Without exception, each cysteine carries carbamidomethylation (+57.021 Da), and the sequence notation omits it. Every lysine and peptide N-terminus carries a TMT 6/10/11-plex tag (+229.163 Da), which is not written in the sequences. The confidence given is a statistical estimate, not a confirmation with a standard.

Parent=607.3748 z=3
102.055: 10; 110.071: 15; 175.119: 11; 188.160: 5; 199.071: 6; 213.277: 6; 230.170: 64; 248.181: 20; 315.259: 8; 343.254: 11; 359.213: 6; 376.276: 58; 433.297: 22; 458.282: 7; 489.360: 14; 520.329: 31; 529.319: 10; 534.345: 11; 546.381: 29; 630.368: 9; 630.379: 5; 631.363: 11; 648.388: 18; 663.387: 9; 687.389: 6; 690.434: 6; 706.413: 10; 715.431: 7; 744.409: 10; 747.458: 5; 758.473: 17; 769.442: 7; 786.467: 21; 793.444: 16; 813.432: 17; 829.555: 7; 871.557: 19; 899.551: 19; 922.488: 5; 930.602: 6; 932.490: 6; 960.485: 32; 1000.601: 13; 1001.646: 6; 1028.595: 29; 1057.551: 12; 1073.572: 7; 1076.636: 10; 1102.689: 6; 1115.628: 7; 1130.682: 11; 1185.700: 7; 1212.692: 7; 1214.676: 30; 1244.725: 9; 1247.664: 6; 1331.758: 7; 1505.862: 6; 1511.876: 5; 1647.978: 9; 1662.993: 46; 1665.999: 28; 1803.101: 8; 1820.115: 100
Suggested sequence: LKETAENSLK
Match probability: 90%
Mods: only the fixed ones | Calculated monoisotopic mass: 1819.1023 Da | Precursor error: +0.1 ppm | Matched intensity: 33% | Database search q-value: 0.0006 | Organism: Homo sapiens | Observed mass: 1819.103 Da | Residues whose order the peaks leave open: K2-E3
Peak identities: 102.055 imm(E), 230.170 tag ion, 315.259 a1, 343.254 b1, 376.276 y1, 489.360 y2, 690.434 y4, 829.555 b3, 930.602 b4, 1001.646 b5, 1102.689 a6, 1130.682 b6, 1244.725 b7, 1331.758 b8, 1820.115 precursor

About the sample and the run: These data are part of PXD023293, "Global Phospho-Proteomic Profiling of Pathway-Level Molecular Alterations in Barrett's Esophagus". Biological source: Homo sapiens. Conditions of this sample: material: esophageal biopsy; multiplexed: Barrett's esophagus, paired adjacent normal and non-Barrett's control biopsies. Enzymatic digestion was performed using trypsin. Mass spectrometer: Q Exactive HF-X. Peaks come from MaxQuant's processed lists, in which most multiply charged fragments are given as 1+.